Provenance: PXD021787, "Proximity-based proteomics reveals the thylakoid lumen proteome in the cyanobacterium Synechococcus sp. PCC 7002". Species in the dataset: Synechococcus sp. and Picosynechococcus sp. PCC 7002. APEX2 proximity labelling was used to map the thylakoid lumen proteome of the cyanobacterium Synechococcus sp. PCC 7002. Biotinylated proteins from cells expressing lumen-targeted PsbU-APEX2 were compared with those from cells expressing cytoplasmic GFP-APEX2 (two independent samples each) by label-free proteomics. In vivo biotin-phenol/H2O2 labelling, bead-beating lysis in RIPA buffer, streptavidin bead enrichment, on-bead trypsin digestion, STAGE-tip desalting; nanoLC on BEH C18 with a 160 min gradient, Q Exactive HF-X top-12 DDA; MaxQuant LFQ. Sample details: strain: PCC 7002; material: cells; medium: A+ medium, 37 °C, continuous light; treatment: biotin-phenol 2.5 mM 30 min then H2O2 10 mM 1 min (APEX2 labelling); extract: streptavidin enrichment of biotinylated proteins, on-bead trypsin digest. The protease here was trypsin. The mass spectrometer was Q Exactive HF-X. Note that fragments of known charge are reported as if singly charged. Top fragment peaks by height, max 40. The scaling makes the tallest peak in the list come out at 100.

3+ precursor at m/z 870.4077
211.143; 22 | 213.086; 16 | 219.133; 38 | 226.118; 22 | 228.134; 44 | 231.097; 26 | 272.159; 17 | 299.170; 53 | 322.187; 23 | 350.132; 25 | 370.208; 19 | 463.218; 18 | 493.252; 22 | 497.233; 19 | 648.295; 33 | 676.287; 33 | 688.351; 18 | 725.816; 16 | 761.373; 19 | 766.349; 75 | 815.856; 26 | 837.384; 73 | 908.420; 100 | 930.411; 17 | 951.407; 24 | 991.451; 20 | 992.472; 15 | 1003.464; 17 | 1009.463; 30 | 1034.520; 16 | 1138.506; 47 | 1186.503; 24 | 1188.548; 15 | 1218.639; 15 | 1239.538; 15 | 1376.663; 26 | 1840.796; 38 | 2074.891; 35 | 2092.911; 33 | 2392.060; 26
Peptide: ANHGLTGDAATETNNYIDYAINALS
Confidence in the match: 0.90
Mods: none
Formula: C111H169N31O42
Precursor mass error: -1.1 ppm
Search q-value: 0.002
Identified fragments: 213.086: int(TE-H2O), 219.133: y2, 228.134: int(IN), 231.097: int(TE), 272.159: y3-H2O, 299.170: int(AIN), 350.132: int(DYA), 370.208: int(AINA), 463.218: int(IDYA), 493.252: b5, 725.816: b15-NH3^2, 766.349: b8, 815.856: b16^2, 837.384: b9, 908.420: b10, 991.451: b11-H2O, 1009.463: b11, 1138.506: b12, 1239.538: b13, 1840.796: b18-H2O, 2074.891: b20-H2O, 2092.911: b20